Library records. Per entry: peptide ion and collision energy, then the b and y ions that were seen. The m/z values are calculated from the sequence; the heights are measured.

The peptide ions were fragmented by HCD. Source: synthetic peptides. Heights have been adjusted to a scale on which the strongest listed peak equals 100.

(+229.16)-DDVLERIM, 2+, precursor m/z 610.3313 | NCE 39
```
150.058	15 y1
263.142	14 y2
345.197	28 b1
419.243	34 y3
460.224	100 b2
479.264	83 b6^2
535.806	6 b7^2
548.286	6 y4
559.292	79 b3
661.370	10 y5
672.377	55 b4
760.439	41 y6
801.419	29 b5
875.466	25 y7
```

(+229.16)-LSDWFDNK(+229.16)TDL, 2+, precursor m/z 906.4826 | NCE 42
```
343.254	32 b1
430.286	17 b2
545.313	100 b3
705.434	7 y4
731.393	15 b4
732.898	2 b8^2
819.477	19 y5
840.935	5 b10^2
878.461	7 b5
934.504	6 y6
993.488	22 b6
1081.573	5 y7
1107.531	6 b7
1267.652	5 y8
1469.711	3 y10
```

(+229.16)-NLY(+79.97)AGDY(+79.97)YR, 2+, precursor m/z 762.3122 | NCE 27
```
175.119	62 y1
338.182	31 y2
344.213	54 b1
457.297	42 b2
581.212	100 y3
700.327	41 b3
771.364	22 b4
824.297	32 y6
828.385	17 b5
943.412	87 b6
1067.327	25 y7
1180.411	14 y8
1186.442	31 b7
1349.505	15 b8
```

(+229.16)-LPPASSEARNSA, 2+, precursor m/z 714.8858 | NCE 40
```
177.087	2 y2
291.130	2 y3
343.254	91 b1
440.307	7 b2
447.231	9 y4
495.236	13 y10^2
518.268	37 y5
543.762	25 y11^2
569.825	3 b9^2
608.397	4 b4
647.311	4 y6
695.429	4 b5
734.343	7 y7
782.461	3 b6
821.375	21 y8
892.412	20 y9
911.504	5 b7
982.541	2 b8
989.465	41 y10
1086.517	100 y11
```

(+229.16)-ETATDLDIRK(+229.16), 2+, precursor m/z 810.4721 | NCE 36
```
359.213	15 b1
376.276	49 y1
437.290	5 y5^2
460.260	9 b2
531.298	7 b3
532.377	3 y2
622.838	8 b9^2
631.369	11 y9^2
632.345	17 b4
645.461	100 y3
747.372	26 b5
860.456	5 b6
873.572	20 y5
975.483	65 b7
988.599	3 y6
1088.567	3 b8
1160.684	5 y8
1261.731	12 y9
```